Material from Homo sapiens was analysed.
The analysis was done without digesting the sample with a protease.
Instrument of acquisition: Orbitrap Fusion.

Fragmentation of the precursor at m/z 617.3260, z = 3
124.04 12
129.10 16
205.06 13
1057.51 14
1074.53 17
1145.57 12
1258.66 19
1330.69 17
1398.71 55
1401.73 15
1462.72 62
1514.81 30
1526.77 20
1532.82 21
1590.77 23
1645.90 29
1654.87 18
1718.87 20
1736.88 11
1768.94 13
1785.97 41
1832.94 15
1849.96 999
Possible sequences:
1) GM[+15.9949]LAPGTRRDIYDQKL 90%
Modified residues: oxidation on M2 | Molecular formula: C79H132N24O25S | Monoisotopic mass: 1848.9516 Da | Precursor error: +2.5 ppm | Intensity explained: 86% | Source protein: Calponin-3 (CNN3, Q15417) | Residues: 218-233
Fragment ions: 205.06 b2; 1398.71 b13-CH4SO; 1462.72 b13; 1514.81 y13-H2O; 1526.77 b14-CH4SO; 1532.82 y13; 1590.77 b14; 1645.90 y14; 1654.87 b15-CH4SO; 1718.87 b15; 1849.96 p